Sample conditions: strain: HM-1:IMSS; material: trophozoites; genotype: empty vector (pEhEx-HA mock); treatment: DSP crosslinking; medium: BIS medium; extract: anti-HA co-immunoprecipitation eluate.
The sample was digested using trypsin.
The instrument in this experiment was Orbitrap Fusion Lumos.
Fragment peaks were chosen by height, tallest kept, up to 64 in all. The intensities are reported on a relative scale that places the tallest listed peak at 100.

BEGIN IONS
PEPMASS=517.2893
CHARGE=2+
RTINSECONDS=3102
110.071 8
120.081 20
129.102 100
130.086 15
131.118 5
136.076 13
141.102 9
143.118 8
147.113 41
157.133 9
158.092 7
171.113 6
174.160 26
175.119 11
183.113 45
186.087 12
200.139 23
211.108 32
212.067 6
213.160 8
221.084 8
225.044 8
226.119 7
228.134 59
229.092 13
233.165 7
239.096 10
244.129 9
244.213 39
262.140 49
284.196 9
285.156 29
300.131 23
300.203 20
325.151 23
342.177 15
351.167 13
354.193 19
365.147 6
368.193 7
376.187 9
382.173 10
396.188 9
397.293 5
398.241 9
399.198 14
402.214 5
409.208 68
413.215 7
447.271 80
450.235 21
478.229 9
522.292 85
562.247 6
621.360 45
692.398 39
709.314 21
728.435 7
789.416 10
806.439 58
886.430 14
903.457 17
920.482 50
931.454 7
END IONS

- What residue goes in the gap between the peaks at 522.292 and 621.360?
  Subtraction gives 99.068, which matches the residue mass of valine (V) (99.068).

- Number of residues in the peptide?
  Length: 9 residues.

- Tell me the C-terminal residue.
  Lysine [K].

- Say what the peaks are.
  120.08 = Imm-F | 129.10 = y1-H2O | 130.09 = y1-NH3 | 143.12 = int(AV-CO) | 147.11 = y1 | 158.09 = int(NA-CO) | 171.11 = int(AV) | 186.09 = int(NA) | 200.14 = a2 | 211.11 = b2-NH3 | 213.16 = int(VL) | 228.13 = b2 | 229.09 = int(NN) | 244.13 = y2-H2O | 262.14 = y2 | 284.20 = int(AVL) | 285.16 = int(NAV) | 300.13 = int(NNA) | 325.15 = b3-NH3 | 342.18 = b3 | 376.19 = int(LFD) | 396.19 = b4-NH3 | 398.24 = int(NAVL) | 399.20 = int(NNAV) | 409.21 = y3 | 413.22 = b4 | 522.29 = y4 | 621.36 = y5 | 692.40 = y6 | 789.42 = y7-NH3 | 806.44 = y7 | 903.46 = y8-NH3 | 920.48 = y8

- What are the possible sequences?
  LNNAVLFDK 99%

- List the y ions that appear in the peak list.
  y1, y2, y3, y4, y5, y6, y7 and y8.